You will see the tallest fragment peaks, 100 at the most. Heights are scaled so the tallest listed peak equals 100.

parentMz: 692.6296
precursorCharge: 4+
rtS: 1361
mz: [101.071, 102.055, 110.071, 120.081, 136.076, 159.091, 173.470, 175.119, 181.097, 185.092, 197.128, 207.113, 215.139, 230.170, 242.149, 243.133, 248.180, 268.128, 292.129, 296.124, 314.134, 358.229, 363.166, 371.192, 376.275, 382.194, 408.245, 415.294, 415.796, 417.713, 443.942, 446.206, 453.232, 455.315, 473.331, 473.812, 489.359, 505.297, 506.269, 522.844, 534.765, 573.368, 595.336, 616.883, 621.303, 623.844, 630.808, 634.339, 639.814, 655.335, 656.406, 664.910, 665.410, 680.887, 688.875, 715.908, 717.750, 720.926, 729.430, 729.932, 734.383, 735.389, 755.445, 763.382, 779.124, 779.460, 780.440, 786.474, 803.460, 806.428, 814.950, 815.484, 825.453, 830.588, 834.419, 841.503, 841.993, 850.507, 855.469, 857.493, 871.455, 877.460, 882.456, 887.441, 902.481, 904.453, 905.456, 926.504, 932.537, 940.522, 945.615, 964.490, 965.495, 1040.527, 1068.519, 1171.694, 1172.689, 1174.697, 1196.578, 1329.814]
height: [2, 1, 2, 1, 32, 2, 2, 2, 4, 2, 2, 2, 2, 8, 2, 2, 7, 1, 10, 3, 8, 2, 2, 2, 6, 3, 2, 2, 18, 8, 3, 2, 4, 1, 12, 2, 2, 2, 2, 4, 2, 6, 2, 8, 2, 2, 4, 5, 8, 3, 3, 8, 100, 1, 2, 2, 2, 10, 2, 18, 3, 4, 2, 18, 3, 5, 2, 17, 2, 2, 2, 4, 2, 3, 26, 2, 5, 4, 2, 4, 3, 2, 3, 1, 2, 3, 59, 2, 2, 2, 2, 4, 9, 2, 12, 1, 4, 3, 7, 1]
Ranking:
#1 [+229.1629]-QFEEAAYQLEPSTVDK[+229.1629]PK[+229.1629] - 0.99
PTMs: a TMT 6/10/11-plex tag on the N-terminus, a TMT 6/10/11-plex tag on K16 and a TMT 6/10/11-plex tag on K18 | Molecular formula: C117[13C]12H202N25[15N]3O38 | Theoretical neutral mass: 2766.5048 Da | Backbone bonds with an ion: 17 of 17 | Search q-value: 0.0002 | Species: Chaetomium thermophilum | Order not fixed by the main ion series: none
Peak labels: y1+ 376.28 | y2+ 473.33 | y3+ 830.59 | y3++ 415.80 | y4+ 945.62 | y5++ 522.84 | y6++ 573.37 | y7++ 616.88 | y8+ 1329.81 | y8++ 665.41 | y8+++ 443.94 | y9++ 729.93 | y10++ 786.47 | y11++ 850.51 | b1+ 358.23 | b2+ 505.30 | b3+ 634.34 | b4+ 763.38 | b5+ 834.42 | b6+ 905.46 | b7+ 1068.52 | b8+ 1196.58 | y2-H2O+ 455.32 | y8-H2O++ 656.41 | y9-H2O++ 720.93 | y11-H2O++ 841.50 | y11-NH3++ 841.99 | b6-H2O+ 887.44 | a4+ 735.39 | a5+ 806.43 | a6+ 877.46 | a7+ 1040.53 | internal PS 185.09 | internal LE-CO 215.14 | internal QL 242.15 | internal LE 243.13 | internal YQ 292.13 | internal EPS-H2O 296.12 | internal EPS 314.13 | internal AYQ 363.17 | internal QLE 371.19 | internal PSTVDK[+229.1629] 857.49 | imm(Q) 101.07 | imm(E) 102.06 | imm(F) 120.08 | imm(Y) 136.08 | cleaved tag 230.17

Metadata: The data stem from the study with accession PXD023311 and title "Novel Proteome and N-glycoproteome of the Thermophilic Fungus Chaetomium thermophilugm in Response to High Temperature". Biological source: Thermochaetoides thermophila. Recorded for this sample: strain: CGMCC 3.17990; material: mycelium; medium: CCM medium; time: 3 days growth; temperature: 30, 50 and 55 °C mixed in one TMT set; fraction: 15. Proteins were subjected to digestion with trypsin. Instrument: Q Exactive Plus; fragmentation: HCD.